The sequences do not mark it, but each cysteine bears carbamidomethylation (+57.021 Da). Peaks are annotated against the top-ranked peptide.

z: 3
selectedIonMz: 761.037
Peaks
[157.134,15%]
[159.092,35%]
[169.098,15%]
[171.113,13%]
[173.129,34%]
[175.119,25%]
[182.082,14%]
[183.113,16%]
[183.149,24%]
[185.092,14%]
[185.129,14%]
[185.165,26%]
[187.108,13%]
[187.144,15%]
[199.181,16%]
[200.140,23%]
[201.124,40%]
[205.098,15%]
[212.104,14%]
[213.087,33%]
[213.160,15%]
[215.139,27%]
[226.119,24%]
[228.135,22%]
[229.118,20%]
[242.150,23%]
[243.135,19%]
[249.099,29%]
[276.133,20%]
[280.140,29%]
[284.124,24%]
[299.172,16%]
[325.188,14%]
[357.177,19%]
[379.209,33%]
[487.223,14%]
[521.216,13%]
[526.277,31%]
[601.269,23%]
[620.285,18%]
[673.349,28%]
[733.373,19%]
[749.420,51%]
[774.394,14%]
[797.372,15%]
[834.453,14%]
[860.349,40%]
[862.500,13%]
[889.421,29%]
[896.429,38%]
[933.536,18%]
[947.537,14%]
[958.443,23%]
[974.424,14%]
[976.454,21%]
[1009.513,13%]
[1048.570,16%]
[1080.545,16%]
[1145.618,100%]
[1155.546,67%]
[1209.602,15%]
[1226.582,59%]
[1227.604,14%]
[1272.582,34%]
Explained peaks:
749.420 y6
862.500 y7
933.536 y8
1048.570 y9
1145.618 y10
280.140 b3
379.209 b4
526.277 b5
673.349 b6
774.394 b7
889.421 b8
976.454 b9
958.443 b9-H2O
284.124 int. PDA
357.177 int. NEL
Assignment: AAHVFFTDSCPDALFNELVK, confident
Mods: only the fixed ones | Theoretical neutral mass: 2280.0885 Da | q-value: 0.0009 | Protein match: Syntaxin-binding protein 1 (Stxbp1, O08599)

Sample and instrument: The sample material stems from Mus musculus. Recorded for this sample: strain: NOD; material: pancreatic islets. The proteins underwent trypsin digestion. Tandem mass spectra were obtained on timsTOF. Where isotope peaks gave a fragment's charge, it was converted to its singly charged m/z.